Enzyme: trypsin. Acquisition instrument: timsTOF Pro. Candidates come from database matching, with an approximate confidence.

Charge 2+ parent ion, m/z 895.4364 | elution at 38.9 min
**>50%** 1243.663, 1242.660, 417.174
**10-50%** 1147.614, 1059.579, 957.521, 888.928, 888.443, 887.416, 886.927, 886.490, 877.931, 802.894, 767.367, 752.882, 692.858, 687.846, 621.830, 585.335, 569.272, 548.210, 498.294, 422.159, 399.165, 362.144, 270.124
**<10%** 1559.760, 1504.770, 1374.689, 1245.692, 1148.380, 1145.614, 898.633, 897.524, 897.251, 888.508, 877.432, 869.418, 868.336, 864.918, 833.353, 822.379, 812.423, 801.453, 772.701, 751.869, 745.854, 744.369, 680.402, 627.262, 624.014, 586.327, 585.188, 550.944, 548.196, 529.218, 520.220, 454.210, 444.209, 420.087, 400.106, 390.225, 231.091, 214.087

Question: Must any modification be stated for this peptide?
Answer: None.

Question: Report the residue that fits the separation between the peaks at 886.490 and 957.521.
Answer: Spacing 71.031 -> alanine (A), residue mass 71.037.

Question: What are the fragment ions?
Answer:
* 498.294 = y4
* 585.335 = y5
* 886.490 = y8
* 957.521 = y9
* 1145.614 = y11
* 1242.660 = y12
* 621.830 = y12++
* 751.869 = y14++
* 417.174 = b3
* 548.210 = b4
* 833.353 = b7
* 822.379 = b15++
* 680.402 = y6-H2O
* 270.124 = b2-H2O
* 399.165 = b3-H2O
* 627.262 = b5-H2O
* 520.220 = a4
* 886.927 = precursor-NH3++
* 1243.663 = y12 iso1

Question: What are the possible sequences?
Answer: WTEMPSTASTLSTIHK
Confidence: high

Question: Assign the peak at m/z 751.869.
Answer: m/z 751.869 is labelled y14++, which refers to the last 14 residues (EMPSTASTLSTIHK), charge 2+.

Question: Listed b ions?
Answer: b3, b4, b7 and b15.

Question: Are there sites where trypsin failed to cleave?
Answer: Missed cleavages: none.